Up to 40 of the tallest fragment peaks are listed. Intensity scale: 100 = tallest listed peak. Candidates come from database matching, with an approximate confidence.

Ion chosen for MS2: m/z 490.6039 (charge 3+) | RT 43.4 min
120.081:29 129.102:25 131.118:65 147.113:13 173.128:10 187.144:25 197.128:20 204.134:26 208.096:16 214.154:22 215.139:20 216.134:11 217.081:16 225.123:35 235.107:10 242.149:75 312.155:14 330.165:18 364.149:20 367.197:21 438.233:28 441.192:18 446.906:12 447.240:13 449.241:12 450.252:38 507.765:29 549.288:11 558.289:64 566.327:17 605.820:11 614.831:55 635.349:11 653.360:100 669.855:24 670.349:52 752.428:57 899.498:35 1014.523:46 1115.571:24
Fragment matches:
  147.113 y1 +K
  204.134 y2 +G
  367.197 y3 +Y
  438.233 y4 +A
  566.327 y5 +K
  653.360 y6 +S
  752.428 y7 +V
  899.498 y8 +F
  450.252 y8^2+
  1014.523 y9 +D
  507.765 y9^2+
  1115.571 y10 +T
  558.289 y10^2+
  614.831 y11^2+ +L
  242.149 b2 +LQ
  129.102 y1-H2O
  635.349 y6-H2O
  549.288 y10-H2O^2+
  605.820 y11-H2O^2+
  669.855 y12-H2O^2+
  670.349 y12-NH3^2+
  225.123 b2-NH3
  214.154 a2
  187.144 internal LT-CO
  197.128 internal LT-H2O
  215.139 internal LT
  216.134 internal SK
  217.081 internal TD
  235.107 internal AY
  312.155 internal LTD-H2O
  330.165 internal LTD
  364.149 internal TDF
  120.081 immonium F
Best candidate: LQLTDFVSKAYGK
Confidence: 99%
Lower-ranked matches: nothing close
Modified residues: none; Calculated monoisotopic mass: 1468.7926 Da; Intensity explained: 87%; Bonds covered: 11 of 12; Neutral mass: 1468.790 Da

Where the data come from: Sample conditions: run type: standard. Fragment ions were generated by HCD. These are synthetic peptides, not a digest.